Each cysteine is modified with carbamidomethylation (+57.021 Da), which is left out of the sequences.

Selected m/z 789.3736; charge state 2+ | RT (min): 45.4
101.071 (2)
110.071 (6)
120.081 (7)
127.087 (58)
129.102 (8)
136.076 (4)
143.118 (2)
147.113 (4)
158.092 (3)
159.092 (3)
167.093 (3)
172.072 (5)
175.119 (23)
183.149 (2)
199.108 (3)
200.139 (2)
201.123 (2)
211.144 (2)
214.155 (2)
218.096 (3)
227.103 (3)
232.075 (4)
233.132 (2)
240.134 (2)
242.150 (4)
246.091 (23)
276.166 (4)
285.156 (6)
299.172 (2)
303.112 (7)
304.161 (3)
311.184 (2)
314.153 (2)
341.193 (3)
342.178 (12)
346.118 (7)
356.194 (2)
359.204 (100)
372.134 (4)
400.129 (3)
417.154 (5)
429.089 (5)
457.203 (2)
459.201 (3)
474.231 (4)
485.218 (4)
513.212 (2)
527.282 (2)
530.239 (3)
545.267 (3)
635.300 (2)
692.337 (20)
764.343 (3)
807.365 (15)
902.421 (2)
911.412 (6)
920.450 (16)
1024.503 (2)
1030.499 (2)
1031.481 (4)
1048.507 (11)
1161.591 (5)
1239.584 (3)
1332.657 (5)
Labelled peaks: 101.07 (immonium Q), 120.08 (immonium F), 158.09 (y1-NH3), 172.07 (int(GN)), 175.12 (y1), 214.16 (int(LQ-CO)), 218.10 (a2), 242.15 (int(LQ)), 246.09 (b2), 285.16 (int(GNL)), 303.11 (b3), 341.19 (y3-H2O), 342.18 (y3-NH3), 356.19 (int(NLQ)), 359.20 (y3), 400.13 (b4-NH3), 417.15 (b4), 457.20 (y4-NH3), 474.23 (y4), 513.21 (b5-NH3), 530.24 (b5), 545.27 (y5), 692.34 (y6), 807.37 (y7), 920.45 (y8), 1030.50 (y9-H2O), 1031.48 (y9-NH3), 1048.51 (y9), 1161.59 (y10), 1332.66 (y12)
Best candidate: (+43.01)-AMGNLQIDFADPSR (0.99)
Matched intensity: 65%
Measured neutral mass: 1576.733 Da
Residues the ladder does not order: A1-M2, P12-S13

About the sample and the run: The origin of the sample is Homo sapiens. Cleavage enzyme: trypsin. The fragmentation method was HCD.